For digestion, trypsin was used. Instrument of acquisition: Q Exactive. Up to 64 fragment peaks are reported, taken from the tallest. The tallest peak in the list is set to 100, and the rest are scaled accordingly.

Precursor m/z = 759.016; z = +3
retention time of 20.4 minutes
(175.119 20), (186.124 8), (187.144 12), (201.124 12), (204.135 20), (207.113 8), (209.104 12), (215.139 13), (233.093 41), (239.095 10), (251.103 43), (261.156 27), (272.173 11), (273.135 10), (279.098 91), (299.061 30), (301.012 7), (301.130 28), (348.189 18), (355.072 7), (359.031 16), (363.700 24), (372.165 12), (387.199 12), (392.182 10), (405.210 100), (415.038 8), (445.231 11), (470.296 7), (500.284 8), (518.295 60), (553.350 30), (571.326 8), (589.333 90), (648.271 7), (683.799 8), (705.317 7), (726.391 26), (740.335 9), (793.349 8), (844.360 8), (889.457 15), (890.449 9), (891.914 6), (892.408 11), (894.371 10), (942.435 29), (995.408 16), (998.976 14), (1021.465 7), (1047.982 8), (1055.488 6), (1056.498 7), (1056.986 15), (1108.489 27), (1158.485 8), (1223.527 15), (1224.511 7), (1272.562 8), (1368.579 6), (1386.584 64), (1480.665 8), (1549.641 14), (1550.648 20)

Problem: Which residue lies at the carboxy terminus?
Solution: K (lysine).

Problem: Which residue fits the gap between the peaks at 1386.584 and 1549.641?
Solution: They sit 163.057 apart, and that matches tyrosine (Y) (residue mass 163.063).

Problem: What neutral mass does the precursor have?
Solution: Take the m/z, subtract 1.00728, multiply what remains by 3, and you get 2274.026 Da.

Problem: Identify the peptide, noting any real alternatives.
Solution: YDITGGRYEESDYHAIGSGGK
How sure: 0.99

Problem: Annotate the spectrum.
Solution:
y2-H2O+	186.124
internal-IT-CO	187.144
y2+	204.135
internal-HA	209.104
internal-IT	215.139
a2+	251.103
y3+	261.156
internal-YH-CO	273.135
b2+	279.098
internal-YH	301.130
y4+	348.189
y8++	363.700
internal-YHA	372.165
y5-H2O+	387.199
b3+	392.182
y5+	405.210
y9++	445.231
y6-H2O+	500.284
y6+	518.295
y7-H2O+	571.326
y7+	589.333
y8+	726.391
y9+	889.457
y17++	891.914
y18++	942.435
y19++	998.976
y20-NH3++	1047.982
b9+	1055.488
y20++	1056.498
b12-H2O+	1368.579
b12+	1386.584
b13+	1549.641
b13+ isotope	1550.648

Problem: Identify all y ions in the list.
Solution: y2, y3, y4, y5, y6, y7, y8, y9, y17, y18, y19 and y20.

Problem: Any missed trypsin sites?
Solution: Yes: after R7 (1 in all).

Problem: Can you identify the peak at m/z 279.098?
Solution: The peak at m/z 279.098 is assigned to b2+, which represents the first 2 residues (YD), charge 1+.

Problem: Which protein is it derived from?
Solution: Proteasome subunit beta (prcB, A0A0K2GG69), residues 173 to 193.